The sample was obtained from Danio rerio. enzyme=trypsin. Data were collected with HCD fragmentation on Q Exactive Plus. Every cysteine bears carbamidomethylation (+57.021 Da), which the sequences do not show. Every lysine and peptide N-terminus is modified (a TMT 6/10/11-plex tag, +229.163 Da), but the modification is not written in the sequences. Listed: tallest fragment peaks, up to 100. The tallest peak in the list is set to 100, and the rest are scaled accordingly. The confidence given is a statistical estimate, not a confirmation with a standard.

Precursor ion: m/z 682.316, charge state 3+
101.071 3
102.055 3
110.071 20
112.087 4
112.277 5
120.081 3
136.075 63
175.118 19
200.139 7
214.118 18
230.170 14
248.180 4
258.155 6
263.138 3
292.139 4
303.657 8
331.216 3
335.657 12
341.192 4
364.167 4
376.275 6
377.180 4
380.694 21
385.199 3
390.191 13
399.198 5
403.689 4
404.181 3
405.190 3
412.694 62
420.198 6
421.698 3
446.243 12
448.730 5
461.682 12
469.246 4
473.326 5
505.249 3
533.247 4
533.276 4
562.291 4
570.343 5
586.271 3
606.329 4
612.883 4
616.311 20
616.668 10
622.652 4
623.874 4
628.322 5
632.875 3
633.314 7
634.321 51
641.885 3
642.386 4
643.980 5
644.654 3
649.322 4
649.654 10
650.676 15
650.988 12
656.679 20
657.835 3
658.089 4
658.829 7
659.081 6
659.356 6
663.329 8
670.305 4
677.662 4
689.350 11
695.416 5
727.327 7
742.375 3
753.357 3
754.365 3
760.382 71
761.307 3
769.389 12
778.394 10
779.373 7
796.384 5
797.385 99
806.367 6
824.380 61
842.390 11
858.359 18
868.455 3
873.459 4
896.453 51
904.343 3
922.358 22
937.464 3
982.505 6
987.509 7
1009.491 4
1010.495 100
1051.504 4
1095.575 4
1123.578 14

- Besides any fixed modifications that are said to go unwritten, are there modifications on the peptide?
  Yes. The peptide carries the following: oxidation on M13 and phosphorylation on T14.

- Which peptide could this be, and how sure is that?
  TDSTYVNIPGHQM(ox)T(ph)R - 99%

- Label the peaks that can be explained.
  Imm-Q 101.071
Imm-H 110.071
Imm-R-NH3 112.087
Imm-Y 136.075
y1 175.118
int VN 214.118
cleaved tag 230.170
y2-H3PO4 258.155
int YV 263.138
int PGH 292.139
b1 331.216
y5-H3PO4 2+ 335.657
y6-H3PO4 2+ 364.167
int YVN 377.180
y3-H3PO4 405.190
y7-H3PO4 2+ 412.694
int PGHQ 420.198
b2 446.243
y7 2+ 461.682
y4-H3PO4 533.247
b3 533.276
a4 606.329
b4-H2O 616.311
b4 634.321
p-H3PO4 3+ 649.654
y5-H3PO4 670.305
y6-H3PO4 727.327
y6-CH4SO 761.307
a5 769.389
b5-H2O 779.373
b5 797.385
y7-H3PO4 824.380
y7-CH4SO 858.359
a6 868.455
b6 896.453
y7-H2O 904.343
y7 922.358
y8-H3PO4 937.464
a7 982.505
b7 1010.495
y9-H3PO4 1051.504
b8 1123.578

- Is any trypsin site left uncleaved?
  No missed cleavages.